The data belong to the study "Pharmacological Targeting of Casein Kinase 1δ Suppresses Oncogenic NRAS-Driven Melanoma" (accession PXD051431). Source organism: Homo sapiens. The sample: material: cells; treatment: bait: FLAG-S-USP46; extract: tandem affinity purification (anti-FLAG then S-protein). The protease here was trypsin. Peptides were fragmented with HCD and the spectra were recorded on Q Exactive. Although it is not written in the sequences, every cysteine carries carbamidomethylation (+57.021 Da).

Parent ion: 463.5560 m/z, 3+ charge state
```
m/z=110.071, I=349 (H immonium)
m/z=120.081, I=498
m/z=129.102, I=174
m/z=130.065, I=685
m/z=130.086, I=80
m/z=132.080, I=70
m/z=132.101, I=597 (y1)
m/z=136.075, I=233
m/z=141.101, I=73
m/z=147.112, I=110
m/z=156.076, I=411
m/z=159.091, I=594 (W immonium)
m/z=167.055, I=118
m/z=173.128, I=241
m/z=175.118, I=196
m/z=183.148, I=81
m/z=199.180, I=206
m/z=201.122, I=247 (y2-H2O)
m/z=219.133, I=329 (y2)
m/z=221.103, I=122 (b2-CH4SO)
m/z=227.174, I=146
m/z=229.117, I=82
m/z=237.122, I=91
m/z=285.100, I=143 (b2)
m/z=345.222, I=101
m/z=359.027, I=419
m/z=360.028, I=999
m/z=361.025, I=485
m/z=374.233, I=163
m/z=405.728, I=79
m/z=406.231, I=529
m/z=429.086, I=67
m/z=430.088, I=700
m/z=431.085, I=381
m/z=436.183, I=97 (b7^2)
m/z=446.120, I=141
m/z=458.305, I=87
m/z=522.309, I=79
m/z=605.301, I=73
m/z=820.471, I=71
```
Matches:
  M[Oxidation]HDEKVDLWSL (65%)
Observed mass: 1387.646 Da